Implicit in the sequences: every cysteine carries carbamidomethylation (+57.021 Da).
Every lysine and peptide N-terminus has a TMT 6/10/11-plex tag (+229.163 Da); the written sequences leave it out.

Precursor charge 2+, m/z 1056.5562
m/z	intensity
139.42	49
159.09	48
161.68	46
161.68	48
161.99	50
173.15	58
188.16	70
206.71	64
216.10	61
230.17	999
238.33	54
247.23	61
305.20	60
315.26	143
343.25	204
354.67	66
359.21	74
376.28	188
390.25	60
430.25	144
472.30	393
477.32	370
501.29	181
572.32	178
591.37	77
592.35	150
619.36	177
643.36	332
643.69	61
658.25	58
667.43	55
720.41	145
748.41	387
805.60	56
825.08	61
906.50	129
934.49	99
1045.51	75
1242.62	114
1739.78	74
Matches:
- IEFEWNTGTNVDTK	99%
PTMs: only the fixed ones | Formula: C89[13C]8H148N20[15N]2O30 | Theoretical neutral mass: 2111.0941 Da | Precursor mass error: +1.8 ppm | Matched intensity: 62% | Bond coverage: 8 of 13 | Residues whose order the peaks leave open: N6-V11
Assigned peaks: {"y1": 376.28, "y2": 477.32, "y3": 592.35, "b1": 343.25, "b2": 472.30, "b3": 619.36, "b4": 748.41, "b5": 934.49, "a1": 315.26, "a3": 591.37, "a4": 720.41, "a5": 906.50, "internal NT": 216.10, "Imm-W": 159.09, "cleaved tag": 230.17}

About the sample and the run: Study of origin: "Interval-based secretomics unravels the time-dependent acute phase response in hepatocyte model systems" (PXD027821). Origin (species): Homo sapiens. Experimental condition: material: secretome (cell culture supernatant). The peptides result from digestion with trypsin. Acquisition was done on Q Exactive.